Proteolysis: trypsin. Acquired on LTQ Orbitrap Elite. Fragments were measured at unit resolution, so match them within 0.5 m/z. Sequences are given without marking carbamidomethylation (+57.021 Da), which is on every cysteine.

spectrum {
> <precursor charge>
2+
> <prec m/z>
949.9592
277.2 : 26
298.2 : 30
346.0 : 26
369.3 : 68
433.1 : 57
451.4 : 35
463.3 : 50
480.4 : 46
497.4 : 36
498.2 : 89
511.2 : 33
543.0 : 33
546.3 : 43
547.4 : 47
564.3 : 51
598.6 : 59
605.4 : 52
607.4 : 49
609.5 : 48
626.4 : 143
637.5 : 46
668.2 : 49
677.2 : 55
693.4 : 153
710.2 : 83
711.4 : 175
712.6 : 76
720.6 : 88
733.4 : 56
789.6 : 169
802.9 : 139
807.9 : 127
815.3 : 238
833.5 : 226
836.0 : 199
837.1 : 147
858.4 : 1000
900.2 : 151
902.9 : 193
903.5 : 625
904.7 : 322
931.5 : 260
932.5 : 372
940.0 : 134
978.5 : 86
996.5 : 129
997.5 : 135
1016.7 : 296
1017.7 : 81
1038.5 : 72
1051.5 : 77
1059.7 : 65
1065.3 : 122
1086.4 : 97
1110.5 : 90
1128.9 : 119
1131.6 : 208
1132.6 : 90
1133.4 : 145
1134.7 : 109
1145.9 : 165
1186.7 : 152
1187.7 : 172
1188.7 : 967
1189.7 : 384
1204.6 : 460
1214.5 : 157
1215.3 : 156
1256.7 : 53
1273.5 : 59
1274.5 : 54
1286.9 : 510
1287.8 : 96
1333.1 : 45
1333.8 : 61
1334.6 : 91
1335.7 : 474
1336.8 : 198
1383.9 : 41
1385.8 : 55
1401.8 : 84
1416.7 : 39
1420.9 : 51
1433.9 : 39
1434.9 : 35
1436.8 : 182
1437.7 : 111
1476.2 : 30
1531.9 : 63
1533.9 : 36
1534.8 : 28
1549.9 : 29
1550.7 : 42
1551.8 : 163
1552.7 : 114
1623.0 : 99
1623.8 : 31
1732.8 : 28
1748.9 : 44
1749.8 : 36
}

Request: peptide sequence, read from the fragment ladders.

The precursor appears at m/z 949.9592 with charge 2+; its neutral mass is 1897.904 Da.

Here is the y series, read from the C-terminus and starting from water plus a proton (19.018):
y 369.3: +350.3 = an open gap
y 498.2: +128.9 = E
y 626.4: +128.2 = K/Q
y 789.6: +163.2 = Y
y 903.5: +113.9 = N
y 1016.7: +113.2 = L/I
y 1131.6: +114.9 = D
y 1188.7: +57.1 = G
y 1335.7: +147.0 = F
y 1436.8: +101.1 = T
y 1551.8: +115.0 = D
The whole peptide (MH+) lies 347.1 above the last y ion, matching an open gap

b ions read from the N-terminal end; the starting point is a proton (1.007):
b2 277.2: +276.2 = possibly E + F, or E + M(+15.99), or L/I + Y (order not shown)
b 463.3: +186.1 = possibly W, or A + D, or E + G, or S + V (order not shown)
b 564.3: +101.0 = T
b 711.4: +147.1 = F
b 996.5: +285.1 = possibly E + R, or V + W (order not shown)
b 1110.5: +114.0 = N
b 1273.5: +163.0 = Y
b 1401.8: +128.3 = K/Q
b 1748.9: +347.1 = an open gap
Subtracting water and the last b ion from MH+: 132.0 = an open gap

Given the precursor mass, the b ion at 277.2 and the y ion at 1551.8 break bonds that are 70.9 apart: A
Given the precursor mass, the b ion at 1748.9 and the y ion at 369.3 break bonds that are 218.3 apart: possibly A + F, or A + M(+15.99), or M + S (order not shown)

Combined: [276.2]ADTFGDLNY(K/Q)E[218.3][132.0]. These steps give only the mass of each gap. Any L could be I.

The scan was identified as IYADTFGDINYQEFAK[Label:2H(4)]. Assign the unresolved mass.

276.2: IY, 276.147 by calculation
218.3: FA, 218.106 by calculation
132.0: K[Label:2H(4)], 132.120 by calculation
Peptide mass: 1897.904 Da (calculated).

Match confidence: almost certain
Peak assignments: y3 = 369.3 | y4 = 498.2 | y5 = 626.4 | y6 = 789.6 | y7 = 903.5 | y8 = 1016.7 | y9 = 1131.6 | y10 = 1188.7 | y11 = 1335.7 | y12 = 1436.8 | y13 = 1551.8 | b2 = 277.2 | b4 = 463.3 | b5 = 564.3 | b6 = 711.4 | b9 = 996.5 | b10 = 1110.5 | b11 = 1273.5 | b12 = 1401.8 | b15 = 1748.9 | y4-H2O = 480.4 | y5-NH3 = 609.5 | y13-H2O = 1533.9 | y14-H2O^2 = 802.9 | b5-H2O = 546.3 | b6-H2O = 693.4 | b9-H2O = 978.5 | b11-NH3 = 1256.7 | y7 isotope = 904.7 | y8 isotope = 1017.7 | y9 isotope = 1132.6 | y10 isotope = 1189.7 | b11 isotope = 1274.5 | y11 isotope = 1336.8 | y12 isotope = 1437.7 | y13 isotope = 1552.7 | b15 isotope = 1749.8